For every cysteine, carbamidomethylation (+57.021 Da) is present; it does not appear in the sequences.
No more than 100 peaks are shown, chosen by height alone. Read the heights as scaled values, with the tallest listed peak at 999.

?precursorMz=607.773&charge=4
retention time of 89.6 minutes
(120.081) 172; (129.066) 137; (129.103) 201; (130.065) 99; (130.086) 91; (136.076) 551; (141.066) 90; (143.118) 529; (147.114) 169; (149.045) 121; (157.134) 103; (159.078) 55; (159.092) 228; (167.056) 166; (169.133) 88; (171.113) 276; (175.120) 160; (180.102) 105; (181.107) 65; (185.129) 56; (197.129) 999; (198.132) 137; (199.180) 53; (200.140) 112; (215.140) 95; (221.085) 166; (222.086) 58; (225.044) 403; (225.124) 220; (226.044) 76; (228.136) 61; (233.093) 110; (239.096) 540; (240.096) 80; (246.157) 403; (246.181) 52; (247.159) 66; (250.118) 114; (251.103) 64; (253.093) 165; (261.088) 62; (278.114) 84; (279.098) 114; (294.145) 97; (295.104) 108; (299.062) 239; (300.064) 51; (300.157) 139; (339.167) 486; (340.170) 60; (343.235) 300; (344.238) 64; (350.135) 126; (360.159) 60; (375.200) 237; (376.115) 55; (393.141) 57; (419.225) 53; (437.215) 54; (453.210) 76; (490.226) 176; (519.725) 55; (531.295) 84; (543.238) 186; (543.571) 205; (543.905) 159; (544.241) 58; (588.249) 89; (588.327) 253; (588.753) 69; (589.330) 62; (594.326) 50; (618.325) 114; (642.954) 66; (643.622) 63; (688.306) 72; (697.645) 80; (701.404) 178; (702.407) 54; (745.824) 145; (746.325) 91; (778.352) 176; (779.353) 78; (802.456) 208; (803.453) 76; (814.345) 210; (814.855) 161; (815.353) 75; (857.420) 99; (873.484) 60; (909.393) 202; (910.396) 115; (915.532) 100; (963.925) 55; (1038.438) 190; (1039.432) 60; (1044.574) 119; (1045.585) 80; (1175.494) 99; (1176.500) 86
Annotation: y1 at 175.12; y2 at 246.16; y3 at 375.20; y4 at 490.23; y5 at 618.33; y6 at 778.35; y7 at 909.39; y8 at 1038.44; y8++ at 519.73; y9 at 1175.49; y9++ at 588.25; y12++ at 745.82; y13+++ at 543.24; y16++ at 963.93; y16+++ at 642.95; b2 at 225.12; b3 at 339.17; a2 at 197.13; int DAI at 300.16; int YDA at 350.14; int NYD at 393.14; int DAIH at 437.22; int HDTV at 453.21; imm(Y) at 136.08; a2 13C at 198.13; y2 13C at 247.16; b3 13C at 340.17; y13+++ 13C at 543.57; y13+++ 13C2 at 543.91; y13+++ 13C3 at 544.24; y9++ 13C at 588.75; y12++ 13C at 746.33; y6 13C at 779.35; y7 13C at 910.40; y8 13C at 1039.43; y9 13C at 1176.50
Matches: {"[-17.0265]-QLNYDAIHDTVHEMCKDEAR": "99%"}
Mods: cyclisation to pyroglutamate on the N-terminus | Formula: C101H154N30O36S2 | Explained intensity: 43% | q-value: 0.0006 | Neutral mass: 2427.063 Da | Residues the ladder does not order: Q1-L2, D5-I7, D9-V11

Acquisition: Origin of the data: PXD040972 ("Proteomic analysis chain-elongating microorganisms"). Conditions of this sample: organism: Clostridium kluyveri-dominated enrichment culture; material: cell pellet; medium: mineral medium. Cleavage enzyme: trypsin. These are HCD spectra acquired on Q Exactive.